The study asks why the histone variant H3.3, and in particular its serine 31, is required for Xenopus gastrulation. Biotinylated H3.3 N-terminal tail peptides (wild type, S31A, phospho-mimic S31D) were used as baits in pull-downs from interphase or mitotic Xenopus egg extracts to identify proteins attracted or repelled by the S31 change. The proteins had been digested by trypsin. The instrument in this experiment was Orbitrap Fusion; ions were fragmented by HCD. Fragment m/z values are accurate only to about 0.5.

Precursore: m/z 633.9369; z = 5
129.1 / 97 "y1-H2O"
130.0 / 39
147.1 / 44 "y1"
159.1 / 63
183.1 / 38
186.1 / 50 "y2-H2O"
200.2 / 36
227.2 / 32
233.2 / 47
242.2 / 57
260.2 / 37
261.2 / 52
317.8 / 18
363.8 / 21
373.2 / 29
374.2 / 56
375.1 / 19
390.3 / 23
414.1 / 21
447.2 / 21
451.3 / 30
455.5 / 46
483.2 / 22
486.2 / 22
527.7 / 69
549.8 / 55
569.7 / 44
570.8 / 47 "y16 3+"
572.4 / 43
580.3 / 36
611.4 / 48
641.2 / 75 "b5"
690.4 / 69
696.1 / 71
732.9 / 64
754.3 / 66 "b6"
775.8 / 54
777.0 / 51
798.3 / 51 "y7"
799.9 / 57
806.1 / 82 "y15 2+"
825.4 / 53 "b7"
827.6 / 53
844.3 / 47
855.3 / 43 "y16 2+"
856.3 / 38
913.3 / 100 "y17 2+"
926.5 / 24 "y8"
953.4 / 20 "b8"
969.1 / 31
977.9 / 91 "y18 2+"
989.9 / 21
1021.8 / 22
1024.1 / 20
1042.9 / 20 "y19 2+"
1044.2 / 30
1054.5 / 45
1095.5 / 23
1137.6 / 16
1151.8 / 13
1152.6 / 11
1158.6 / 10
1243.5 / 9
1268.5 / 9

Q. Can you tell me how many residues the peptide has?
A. It has 28 residues.

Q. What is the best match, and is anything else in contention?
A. [Acetyl]-SVFHQLAQQMEDVSGDRGVLKEVIRPGK
Conf.: 0.99

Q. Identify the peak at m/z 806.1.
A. m/z 806.1: y15 2+, the last 15 residues (SGDRGVLKEVIRPGK), charge 2+.